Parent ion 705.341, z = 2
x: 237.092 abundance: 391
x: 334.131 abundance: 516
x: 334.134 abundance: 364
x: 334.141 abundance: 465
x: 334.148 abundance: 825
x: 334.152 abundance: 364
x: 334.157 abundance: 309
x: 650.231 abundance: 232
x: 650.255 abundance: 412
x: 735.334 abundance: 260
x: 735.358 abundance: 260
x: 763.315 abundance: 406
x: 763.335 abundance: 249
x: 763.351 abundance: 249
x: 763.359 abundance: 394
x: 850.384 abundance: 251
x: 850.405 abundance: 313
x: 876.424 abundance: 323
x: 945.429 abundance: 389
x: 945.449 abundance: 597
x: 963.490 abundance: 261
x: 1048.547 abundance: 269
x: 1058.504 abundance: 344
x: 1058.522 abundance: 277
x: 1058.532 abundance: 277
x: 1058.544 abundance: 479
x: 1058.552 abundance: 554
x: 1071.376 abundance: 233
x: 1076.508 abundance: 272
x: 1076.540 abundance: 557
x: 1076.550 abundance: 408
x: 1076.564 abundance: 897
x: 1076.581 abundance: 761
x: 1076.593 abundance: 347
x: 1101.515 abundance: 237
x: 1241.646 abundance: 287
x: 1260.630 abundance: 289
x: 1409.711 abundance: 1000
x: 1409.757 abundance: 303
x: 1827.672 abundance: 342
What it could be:
1. IPDENGHISIPSM (confidence 99%)
Theoretical neutral mass: 1408.6657 Da
Share of listed intensity explained: 26%
Protein match: Heat shock 70 kDa protein 13 (HSPA13, P48723)
Organism: Homo sapiens
Residues whose order the peaks leave open: I1-H7, S9-I10
Fragment matches: y2 (237.092) | y3 (334.141) | PDENGH internal (650.255) | a7 (735.334) | b7 (763.335) | b8 (876.424) | b9-H2O (945.449) | a10 (1048.547) | b10-H2O (1058.522) | b10 (1076.540) | b12 (1260.630)

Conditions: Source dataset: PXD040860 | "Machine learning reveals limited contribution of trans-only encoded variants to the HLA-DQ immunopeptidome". Organism of origin: Homo sapiens. Sample conditions: run type: fraction series; strain: IHW09063; material: HLA-homozygous B lymphoblastoid cells; medium: RPMI with 15% fetal bovine serum and sodium pyruvate; extract: HLA-DQ-bound peptides (SPVL3 antibody affinity eluate); fraction: RP-HPLC fraction 21. Was there a digestion step? No, the peptides were measured without protease treatment. Instrument used: TripleTOF 5600.